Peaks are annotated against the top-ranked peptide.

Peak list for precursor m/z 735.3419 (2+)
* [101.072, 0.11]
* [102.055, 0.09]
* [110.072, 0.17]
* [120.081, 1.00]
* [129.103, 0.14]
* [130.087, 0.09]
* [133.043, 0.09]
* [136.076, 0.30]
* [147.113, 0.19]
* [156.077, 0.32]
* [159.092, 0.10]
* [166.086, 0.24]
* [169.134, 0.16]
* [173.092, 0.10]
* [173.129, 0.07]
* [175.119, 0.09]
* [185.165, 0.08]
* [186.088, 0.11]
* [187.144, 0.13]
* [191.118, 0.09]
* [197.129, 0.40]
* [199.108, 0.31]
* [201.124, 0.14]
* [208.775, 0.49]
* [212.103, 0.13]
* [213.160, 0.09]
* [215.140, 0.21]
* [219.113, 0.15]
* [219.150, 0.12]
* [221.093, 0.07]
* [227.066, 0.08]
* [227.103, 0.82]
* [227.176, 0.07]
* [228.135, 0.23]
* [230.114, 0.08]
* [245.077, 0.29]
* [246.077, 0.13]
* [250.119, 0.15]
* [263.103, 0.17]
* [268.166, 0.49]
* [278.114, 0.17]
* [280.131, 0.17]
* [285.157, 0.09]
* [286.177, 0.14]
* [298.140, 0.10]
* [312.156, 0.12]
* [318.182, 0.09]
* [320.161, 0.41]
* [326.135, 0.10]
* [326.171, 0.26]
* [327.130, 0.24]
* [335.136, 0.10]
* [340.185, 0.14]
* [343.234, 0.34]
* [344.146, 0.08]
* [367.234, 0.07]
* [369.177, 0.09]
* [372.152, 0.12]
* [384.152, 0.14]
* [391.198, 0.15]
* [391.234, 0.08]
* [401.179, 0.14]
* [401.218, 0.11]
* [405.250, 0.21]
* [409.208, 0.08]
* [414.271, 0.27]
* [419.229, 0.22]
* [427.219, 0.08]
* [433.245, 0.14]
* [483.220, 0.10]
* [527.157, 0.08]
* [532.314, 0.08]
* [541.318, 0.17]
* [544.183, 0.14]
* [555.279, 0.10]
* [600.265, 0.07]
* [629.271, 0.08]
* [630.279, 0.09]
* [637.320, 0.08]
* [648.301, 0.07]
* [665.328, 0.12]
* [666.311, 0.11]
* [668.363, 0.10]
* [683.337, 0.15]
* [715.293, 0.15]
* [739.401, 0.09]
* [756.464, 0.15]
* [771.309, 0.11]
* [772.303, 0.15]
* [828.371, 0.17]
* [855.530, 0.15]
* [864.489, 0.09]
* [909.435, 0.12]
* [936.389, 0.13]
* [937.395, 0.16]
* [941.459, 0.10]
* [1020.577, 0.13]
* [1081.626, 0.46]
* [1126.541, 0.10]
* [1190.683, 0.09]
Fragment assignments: 156.077 is y1, 372.152 is y3, 600.265 is y5, 715.293 is y6, 828.371 is y7, 941.459 is y8, 1126.541 is y10, 245.077 is b2, 344.146 is b3, 227.066 is b2-H2O, 326.135 is b3-H2O, 102.055 is a1, 101.072 is immonium Q, 110.072 is immonium H
Best hit: EDVGQLLDDLSEH [0.90]
Modified residues: none
Precursor mass error: +0.7 ppm
Share of listed intensity explained: 12%
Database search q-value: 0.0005
Source protein: AB hydrolase-1 domain-containing protein (A0A1I8ICG5)
Position in protein: 371-383
Protein's organism: Macrostomum lignano
Order not shown by the fragments: E1-D2, G4-Q5, D9-L10, S11-E12

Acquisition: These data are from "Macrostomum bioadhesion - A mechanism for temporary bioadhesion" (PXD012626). The sample was prepared from Macrostomum lignano. Experimental condition: strain: DV1; material: tail tissue; extract: deglycosylated. Enzyme: trypsin. For these measurements the instrument was Q Exactive and fragmentation was done by HCD.